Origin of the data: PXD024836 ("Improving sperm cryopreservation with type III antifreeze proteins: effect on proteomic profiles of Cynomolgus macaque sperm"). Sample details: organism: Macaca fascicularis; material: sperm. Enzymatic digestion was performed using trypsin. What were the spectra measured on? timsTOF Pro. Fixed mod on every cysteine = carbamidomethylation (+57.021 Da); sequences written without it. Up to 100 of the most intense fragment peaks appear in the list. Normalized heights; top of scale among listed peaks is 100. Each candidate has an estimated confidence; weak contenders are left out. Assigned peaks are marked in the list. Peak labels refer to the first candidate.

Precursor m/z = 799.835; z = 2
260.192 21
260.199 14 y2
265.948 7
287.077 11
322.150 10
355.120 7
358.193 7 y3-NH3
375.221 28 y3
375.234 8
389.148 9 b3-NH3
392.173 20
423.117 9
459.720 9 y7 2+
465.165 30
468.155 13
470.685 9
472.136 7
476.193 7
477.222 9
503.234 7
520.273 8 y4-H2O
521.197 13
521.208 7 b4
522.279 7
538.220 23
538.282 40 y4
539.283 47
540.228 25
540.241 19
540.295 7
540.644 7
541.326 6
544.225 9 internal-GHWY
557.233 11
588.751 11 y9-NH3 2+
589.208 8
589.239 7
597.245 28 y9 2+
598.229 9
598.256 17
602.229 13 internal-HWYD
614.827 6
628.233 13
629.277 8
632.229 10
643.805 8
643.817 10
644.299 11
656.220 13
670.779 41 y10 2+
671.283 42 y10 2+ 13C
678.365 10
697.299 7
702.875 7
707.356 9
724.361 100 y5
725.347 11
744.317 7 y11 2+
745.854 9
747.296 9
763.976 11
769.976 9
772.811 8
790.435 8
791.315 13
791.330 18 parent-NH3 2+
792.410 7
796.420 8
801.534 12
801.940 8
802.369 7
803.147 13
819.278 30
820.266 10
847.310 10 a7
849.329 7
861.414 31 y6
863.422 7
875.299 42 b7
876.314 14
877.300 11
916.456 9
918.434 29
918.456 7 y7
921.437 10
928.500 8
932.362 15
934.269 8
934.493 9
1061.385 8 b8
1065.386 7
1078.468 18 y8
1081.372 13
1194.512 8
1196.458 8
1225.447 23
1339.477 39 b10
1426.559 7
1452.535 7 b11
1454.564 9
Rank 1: (-17.03)-QFFDCGHWYDLK - 99%
Theoretical neutral mass: 1597.6660 Da
Matched intensity: 39%
Precursor neutral mass: 1597.655 Da